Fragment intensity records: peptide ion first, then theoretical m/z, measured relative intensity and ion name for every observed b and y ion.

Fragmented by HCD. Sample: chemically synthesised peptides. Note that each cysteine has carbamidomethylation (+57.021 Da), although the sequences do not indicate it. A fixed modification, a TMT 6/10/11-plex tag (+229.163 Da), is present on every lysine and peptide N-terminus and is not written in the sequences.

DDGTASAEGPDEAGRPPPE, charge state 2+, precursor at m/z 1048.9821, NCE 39
-----
245.113;0.48 (y2)
342.166;0.96 (y3)
345.197;0.46 (b1)
439.219;1.00 (y4)
460.224;0.97 (b2)
517.246;0.18 (b3)
595.320;0.06 (y5)
618.293;0.34 (b4)
652.341;0.08 (y6)
689.330;0.29 (b5)
723.378;0.26 (y7)
776.362;0.29 (b6)
829.876;0.21 (b15 2+)
847.399;0.21 (b7)
852.421;0.43 (y8)
878.403;0.01 (b16 2+)
967.448;0.02 (y9)
975.456;0.02 (b18 2+)
976.442;0.31 (b8)
1033.464;0.15 (b9)
1064.501;0.07 (y10)
1121.522;0.30 (y11)
1245.543;0.11 (b11)
1250.565;0.05 (y12)
1321.602;0.06 (y13)
1374.586;0.05 (b12)
1408.634;0.08 (y14)
1445.623;0.02 (b13)
1479.671;0.06 (y15)
1502.644;0.03 (b14)
1580.719;0.02 (y16)
1637.740;0.13 (y17)
1658.745;0.01 (b15)
1752.767;0.04 (y18)
-----

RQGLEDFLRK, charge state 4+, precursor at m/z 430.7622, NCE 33
-----
193.639;0.04 (b1 2+)
257.669;0.02 (b2 2+)
266.692;0.01 (y2 2+)
286.179;0.02 (b3 2+)
323.234;0.02 (y3 2+)
342.721;0.02 (b4 2+)
376.276;0.13 (y1)
386.271;0.03 (b1)
396.768;0.64 (y4 2+)
407.243;0.07 (b5 2+)
448.924;0.04 (b9 3+)
454.282;0.16 (y5 2+)
464.756;1.00 (b6 2+)
518.803;0.32 (y6 2+)
538.290;0.23 (b7 2+)
575.345;0.05 (y7 2+)
594.832;0.04 (b8 2+)
603.856;0.10 (y8 2+)
667.885;0.02 (y9 2+)
-----

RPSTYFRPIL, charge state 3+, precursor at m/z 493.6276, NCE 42
-----
132.102;0.28 (y1)
193.639;0.24 (b1 2+)
245.186;0.11 (y2)
285.682;0.07 (b3 2+)
336.206;0.20 (b4 2+)
342.239;0.26 (y3)
386.271;0.13 (b1)
417.737;1.00 (b5 2+)
455.263;0.04 (y7 2+)
491.271;0.63 (b6 2+)
498.340;0.19 (y4)
547.306;0.50 (y9 2+)
645.408;0.52 (y5)
671.404;0.06 (b4)
808.472;0.37 (y6)
834.467;0.13 (b5)
909.519;0.13 (y7)
981.536;0.11 (b6)
996.551;0.11 (y8)
1093.604;0.22 (y9)
-----

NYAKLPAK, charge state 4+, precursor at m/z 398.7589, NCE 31
-----
272.686;0.20 (y3 2+)
376.276;0.31 (y1)
447.313;0.25 (y2)
468.289;0.88 (b4 2+)
507.276;0.34 (b2)
507.857;0.08 (y5 2+)
524.831;0.12 (b5 2+)
543.376;0.13 (y6 2+)
544.366;1.00 (y3)
578.314;0.03 (b3)
657.450;0.08 (y4)
-----

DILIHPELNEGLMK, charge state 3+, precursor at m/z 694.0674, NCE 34
-----
345.197;0.08 (b1)
376.276;0.32 (y1)
411.258;0.44 (b5 2+)
458.281;0.13 (b2)
459.784;0.05 (b6 2+)
507.316;0.45 (y2)
517.299;0.02 (y7 2+)
524.305;0.62 (b7 2+)
571.365;0.46 (b3)
580.847;0.24 (b8 2+)
620.400;0.13 (y3)
630.347;0.45 (y9 2+)
637.869;0.22 (b9 2+)
677.422;0.54 (y4)
684.449;1.00 (b4)
698.876;0.06 (y10 2+)
702.390;0.19 (b10 2+)
730.901;0.13 (b11 2+)
787.443;0.07 (b12 2+)
806.464;0.19 (y5)
821.508;0.49 (b5)
852.963;0.01 (b13 2+)
920.507;0.27 (y6)
1033.591;0.16 (y7)
1162.634;0.04 (y8)
1259.687;0.11 (y9)
-----